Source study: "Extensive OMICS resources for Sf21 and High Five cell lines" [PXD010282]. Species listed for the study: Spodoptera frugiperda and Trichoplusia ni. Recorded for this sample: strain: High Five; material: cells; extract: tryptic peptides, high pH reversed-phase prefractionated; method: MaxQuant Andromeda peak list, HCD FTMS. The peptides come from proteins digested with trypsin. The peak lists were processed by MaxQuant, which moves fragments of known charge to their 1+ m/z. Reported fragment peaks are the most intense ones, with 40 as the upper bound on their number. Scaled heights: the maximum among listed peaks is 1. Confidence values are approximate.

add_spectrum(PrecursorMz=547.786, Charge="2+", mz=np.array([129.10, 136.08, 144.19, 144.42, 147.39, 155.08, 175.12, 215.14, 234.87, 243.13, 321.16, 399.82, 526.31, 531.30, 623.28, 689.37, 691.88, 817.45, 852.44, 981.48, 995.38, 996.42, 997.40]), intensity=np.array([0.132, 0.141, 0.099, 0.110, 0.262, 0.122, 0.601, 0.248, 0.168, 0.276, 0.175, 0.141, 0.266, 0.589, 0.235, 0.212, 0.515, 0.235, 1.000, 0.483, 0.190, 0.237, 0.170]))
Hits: {"IEYYITHR": 0.99}
Mods: none
Formula: C51H75N13O14
Calculated monoisotopic mass: 1093.5556 Da
Intensity explained: 49%
Bonds covered: 5 of 7
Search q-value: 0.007
Protein: Beta-lactamase-like protein 2 homolog (LOC113501039, A0A7E5WBM1)
Taxon: Trichoplusia ni
Fragment matches:
y6	852.44
y1	175.12
y7	981.48
b2	243.13
y4	526.31
a2	215.14
y5	689.37
imm. Y	136.08